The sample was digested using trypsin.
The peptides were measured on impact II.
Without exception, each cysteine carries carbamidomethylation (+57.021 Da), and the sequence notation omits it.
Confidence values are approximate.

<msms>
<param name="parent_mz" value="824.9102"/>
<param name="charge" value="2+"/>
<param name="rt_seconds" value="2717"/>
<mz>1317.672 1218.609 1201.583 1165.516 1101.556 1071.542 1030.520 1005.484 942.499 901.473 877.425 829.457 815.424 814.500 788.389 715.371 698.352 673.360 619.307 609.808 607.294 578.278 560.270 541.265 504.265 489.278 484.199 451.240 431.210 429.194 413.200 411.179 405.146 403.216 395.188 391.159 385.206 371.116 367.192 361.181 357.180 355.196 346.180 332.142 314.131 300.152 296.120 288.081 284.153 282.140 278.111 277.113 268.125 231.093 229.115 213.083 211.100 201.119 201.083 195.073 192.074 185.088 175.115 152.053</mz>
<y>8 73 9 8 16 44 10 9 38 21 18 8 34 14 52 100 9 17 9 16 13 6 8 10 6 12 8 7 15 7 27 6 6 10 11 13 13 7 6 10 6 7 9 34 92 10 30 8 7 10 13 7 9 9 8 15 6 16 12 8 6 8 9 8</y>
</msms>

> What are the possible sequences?
ETTVFENLPEKADR (confidence 99%)

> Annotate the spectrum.
213.083 b2-H2O | 231.093 b2 | 314.131 b3-H2O | 332.142 b3 | 355.196 int PEK | 361.181 y3 | 391.159 int FEN | 403.216 a4 | 413.200 b4-H2O | 431.210 b4 | 489.278 y4 | 560.270 b5-H2O | 578.278 b5 | 609.808 y10++ | 698.352 y6-NH3 | 715.371 y6 | 942.499 y8 | 1071.542 y9 | 1201.583 y10-NH3 | 1218.609 y10 | 1317.672 y11

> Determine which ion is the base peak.
The ion at m/z 715.371 is y6, corresponding to the last 6 residues (PEKADR), charge 1+.

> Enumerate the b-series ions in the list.
b2, b3, b4 and b5.

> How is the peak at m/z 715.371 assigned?
The peak at m/z 715.371 is the ion y6, which here means the last 6 residues (PEKADR), charge 1+.

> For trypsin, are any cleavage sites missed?
Missed after K11; count 1.